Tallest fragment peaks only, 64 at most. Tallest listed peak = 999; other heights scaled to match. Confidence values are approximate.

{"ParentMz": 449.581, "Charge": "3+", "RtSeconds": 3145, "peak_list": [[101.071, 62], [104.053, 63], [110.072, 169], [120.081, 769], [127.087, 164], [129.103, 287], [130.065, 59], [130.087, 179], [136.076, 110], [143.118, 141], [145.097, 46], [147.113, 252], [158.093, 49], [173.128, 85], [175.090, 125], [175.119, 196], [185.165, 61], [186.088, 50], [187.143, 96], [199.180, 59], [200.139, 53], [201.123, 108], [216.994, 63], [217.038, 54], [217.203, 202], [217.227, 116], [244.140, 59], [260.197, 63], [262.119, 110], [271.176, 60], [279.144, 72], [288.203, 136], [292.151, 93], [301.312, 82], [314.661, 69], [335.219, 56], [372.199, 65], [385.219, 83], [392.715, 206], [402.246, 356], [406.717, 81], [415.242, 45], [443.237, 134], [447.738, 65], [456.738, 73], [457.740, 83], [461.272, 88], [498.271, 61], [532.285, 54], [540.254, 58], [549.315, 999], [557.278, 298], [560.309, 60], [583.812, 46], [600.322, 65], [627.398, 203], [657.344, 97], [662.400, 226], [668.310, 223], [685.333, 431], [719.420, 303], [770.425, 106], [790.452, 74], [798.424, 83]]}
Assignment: SRQANAGLFNLR (almost certain)
Elemental formula: C57H95N21O17
Intensity explained: 58%
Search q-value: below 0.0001
Protein's organism: Mus musculus
Observed mass: 1345.721 Da
Fragment ions: y1 = 175.119 | y2 = 288.203 | y3 = 402.246 | y4 = 549.315 | y5 = 662.400 | y6 = 719.420 | y7 = 790.452 | b2 = 244.140 | b3 = 372.199 | b4 = 443.237 | b5 = 557.278 | b5(2+) = 279.144 | b6(2+) = 314.661 | b7 = 685.333 | b8 = 798.424 | y1-17 = 158.093 | y2-17 = 271.176 | y3-17 = 385.219 | y4-17 = 532.285 | b5-17 = 540.254 | b7-17 = 668.310 | a4 = 415.242 | a7 = 657.344 | a8 = 770.425 | int AN = 186.088 | int FN = 262.119 | imm. Q = 101.071 | imm. F = 120.081

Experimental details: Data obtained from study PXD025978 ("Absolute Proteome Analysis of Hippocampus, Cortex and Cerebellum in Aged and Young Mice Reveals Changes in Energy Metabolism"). Biological source: Mus musculus. Recorded for this sample: strain: C57BL/10J; extract: SDS lysate, MED FASP LysC and trypsin digest. The peptides come from proteins digested with trypsin. Fragmentation: HCD; instrument: Q Exactive HF.